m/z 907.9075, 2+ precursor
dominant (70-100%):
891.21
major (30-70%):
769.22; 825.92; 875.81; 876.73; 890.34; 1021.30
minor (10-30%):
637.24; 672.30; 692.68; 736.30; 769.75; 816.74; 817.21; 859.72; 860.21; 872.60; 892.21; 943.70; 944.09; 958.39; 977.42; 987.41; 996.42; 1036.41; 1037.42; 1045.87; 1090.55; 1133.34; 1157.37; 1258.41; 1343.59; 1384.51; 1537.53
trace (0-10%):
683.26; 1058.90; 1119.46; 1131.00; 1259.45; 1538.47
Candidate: NINSETTDEQFQELF (low)
Neutral mass: 1813.800 Da
Annotated peaks: y5 683.26, y8-H2O 1037.42, b9-NH3 987.41

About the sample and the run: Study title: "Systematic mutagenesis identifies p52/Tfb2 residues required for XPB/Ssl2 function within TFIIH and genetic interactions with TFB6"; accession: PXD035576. Sampled organism(s): Saccharomyces cerevisiae. Sample details: material: Rad3-protein A immunoprecipitate (TFIIH) from whole-cell extract; medium: CSM minus leucine; extract: IgG pull-down, TEV elution, trypsin digest. Digestion was done with trypsin. Acquisition was done on Orbitrap Eclipse. Fragment tolerance: 0.5 m/z.